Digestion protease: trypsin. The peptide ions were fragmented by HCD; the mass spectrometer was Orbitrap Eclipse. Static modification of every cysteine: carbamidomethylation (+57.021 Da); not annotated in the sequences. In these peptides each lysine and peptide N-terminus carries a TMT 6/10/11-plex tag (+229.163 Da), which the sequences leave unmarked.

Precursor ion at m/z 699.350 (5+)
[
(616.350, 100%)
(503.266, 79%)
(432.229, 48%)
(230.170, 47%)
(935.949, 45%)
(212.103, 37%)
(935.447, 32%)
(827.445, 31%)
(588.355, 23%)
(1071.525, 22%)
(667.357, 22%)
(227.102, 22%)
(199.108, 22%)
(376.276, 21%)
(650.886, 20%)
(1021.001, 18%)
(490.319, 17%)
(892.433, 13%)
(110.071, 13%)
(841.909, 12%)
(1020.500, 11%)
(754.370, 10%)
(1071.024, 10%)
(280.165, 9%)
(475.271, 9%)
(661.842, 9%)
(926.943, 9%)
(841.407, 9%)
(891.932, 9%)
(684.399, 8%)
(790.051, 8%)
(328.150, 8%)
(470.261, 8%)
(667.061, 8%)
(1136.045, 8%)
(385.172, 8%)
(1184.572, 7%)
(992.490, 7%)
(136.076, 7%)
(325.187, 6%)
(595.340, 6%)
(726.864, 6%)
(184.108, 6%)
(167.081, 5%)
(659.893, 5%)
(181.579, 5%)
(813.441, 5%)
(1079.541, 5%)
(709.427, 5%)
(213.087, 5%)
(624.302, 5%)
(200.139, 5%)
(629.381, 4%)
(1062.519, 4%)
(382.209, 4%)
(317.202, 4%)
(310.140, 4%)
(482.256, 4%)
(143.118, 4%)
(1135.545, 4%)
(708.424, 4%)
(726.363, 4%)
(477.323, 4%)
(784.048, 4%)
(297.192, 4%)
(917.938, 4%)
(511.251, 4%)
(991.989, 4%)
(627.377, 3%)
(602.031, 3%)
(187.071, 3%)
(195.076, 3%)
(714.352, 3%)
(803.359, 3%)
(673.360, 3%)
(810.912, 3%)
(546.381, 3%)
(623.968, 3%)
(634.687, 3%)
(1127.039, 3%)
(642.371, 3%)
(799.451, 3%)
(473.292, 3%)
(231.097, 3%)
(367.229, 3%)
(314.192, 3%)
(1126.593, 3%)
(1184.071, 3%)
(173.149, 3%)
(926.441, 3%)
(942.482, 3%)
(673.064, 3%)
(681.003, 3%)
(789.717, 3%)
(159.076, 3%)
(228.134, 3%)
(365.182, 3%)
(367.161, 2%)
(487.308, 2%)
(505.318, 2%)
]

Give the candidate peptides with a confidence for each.
SDAIPNIGEPETGISTTEESRHEEGHNK
Certainty: 99%

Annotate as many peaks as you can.
mz,ion
616.350,b(4)
503.266,b(3)
432.229,b(2)
230.170,tag ion
935.949,y(14)^2+i
212.103,int(PN)
935.447,y(14)^2
827.445,b(6)
588.355,a(4)
1071.525,y(17)^2+i
227.102,int(EP)
199.108,int(EP-28)
376.276,y(1)
1021.001,y(16)^2+i
490.319,y(2)
892.433,y(13)^2+i
110.071,imm H
841.909,y(12)^2+i
1020.500,y(16)^2
1071.024,y(17)^2
475.271,a(3)
661.842,y(9)^2
926.943,y(14)-17^2
841.407,y(12)^2
891.932,y(13)^2
684.399,y(4)
328.150,int(PET)
1136.045,y(18)^2+i
385.172,int(PETG)
1184.572,y(19)^2+i
992.490,y(15)^2+i
325.187,int(IPN)
726.864,y(10)^2+i
184.108,int(PN-28)
813.441,y(5)
1079.541,y(7)
213.087,int(ET-18)
624.302,y(14)^3+i
200.139,int(NI-28)
1062.519,y(7)-17
382.209,int(PNIG)
317.202,b(1)
310.140,int(PET-18)
1135.545,y(18)^2
726.363,y(10)^2
511.251,int(PNIGE)
991.989,y(15)^2
627.377,y(3)
187.071,int(DA)
714.352,y(17)^3
623.968,y(14)^3
1127.039,y(18)-17^2
799.451,a(6)
473.292,y(2)-17
231.097,int(ET)
314.192,y(3)^2
1126.593,b(9)
1184.071,y(19)^2
926.441,y(14)-18^2
942.482,y(6)
789.717,y(19)^3
159.076,int(TG)
228.134,int(NI)

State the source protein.
Erythrocyte binding antigen-175 (PF3D7_0731500, Q8IBE8), residues 842 to 869.

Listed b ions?
b1, b2, b3, b4, b6 and b9.